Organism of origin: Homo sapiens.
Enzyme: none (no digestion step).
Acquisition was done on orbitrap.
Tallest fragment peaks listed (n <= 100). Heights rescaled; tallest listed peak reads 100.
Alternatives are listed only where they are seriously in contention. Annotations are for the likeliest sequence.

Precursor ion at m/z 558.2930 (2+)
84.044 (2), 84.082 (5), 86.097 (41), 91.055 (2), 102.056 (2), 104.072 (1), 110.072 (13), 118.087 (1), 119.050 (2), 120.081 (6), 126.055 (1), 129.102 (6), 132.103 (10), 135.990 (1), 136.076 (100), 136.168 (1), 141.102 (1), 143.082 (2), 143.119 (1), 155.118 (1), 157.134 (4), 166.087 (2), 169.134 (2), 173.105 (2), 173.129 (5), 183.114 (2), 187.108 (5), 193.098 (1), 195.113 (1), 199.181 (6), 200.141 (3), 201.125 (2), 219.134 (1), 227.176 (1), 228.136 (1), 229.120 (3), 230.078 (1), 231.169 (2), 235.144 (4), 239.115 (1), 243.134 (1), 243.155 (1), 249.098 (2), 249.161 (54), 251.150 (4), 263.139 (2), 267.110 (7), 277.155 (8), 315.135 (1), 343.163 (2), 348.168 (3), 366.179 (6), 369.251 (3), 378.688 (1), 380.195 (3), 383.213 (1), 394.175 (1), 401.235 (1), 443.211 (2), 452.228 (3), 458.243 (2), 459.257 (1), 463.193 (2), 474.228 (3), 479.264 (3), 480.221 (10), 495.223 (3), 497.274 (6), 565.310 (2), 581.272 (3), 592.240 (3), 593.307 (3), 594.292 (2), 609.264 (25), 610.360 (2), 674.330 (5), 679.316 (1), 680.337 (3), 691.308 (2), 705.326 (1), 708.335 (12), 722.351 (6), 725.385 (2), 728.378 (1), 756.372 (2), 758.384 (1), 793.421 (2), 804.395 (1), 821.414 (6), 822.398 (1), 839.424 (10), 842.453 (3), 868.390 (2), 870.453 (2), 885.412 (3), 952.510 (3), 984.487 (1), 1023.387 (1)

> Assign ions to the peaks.
132.103 y1 +L
231.169 y2 +V
497.274 y4 +HE
610.360 y5 +L
725.385 y6 +D
839.424 y7 +N
952.510 y8 +L
277.155 b2 +YL
756.372 b6
378.688 b6(2+)
885.412 b7 +E
443.211 b7(2+)
984.487 b8 +V
479.264 y4-18
821.414 y7-18
822.398 y7-17
868.390 b7-17
249.161 a2
728.378 a6
200.141 internal LN-28
201.125 internal DL-28
228.136 internal LN
229.120 internal DL
230.078 internal ND
239.115 internal HE-28
249.098 internal HE-18
251.150 internal LH
267.110 internal HE
343.163 internal LND
366.179 internal DLH
380.195 internal LHE
480.221 internal NDLH
495.223 internal DLHE
84.044 Imm-E-18
86.097 Imm-L/I
102.056 Imm-E
110.072 Imm-H
136.076 Imm-Y

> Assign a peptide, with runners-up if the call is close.
YLNDLHEVL
Conf.: near certain

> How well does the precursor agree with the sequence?
A theoretical m/z of 558.2902 puts the error at +5.0 ppm.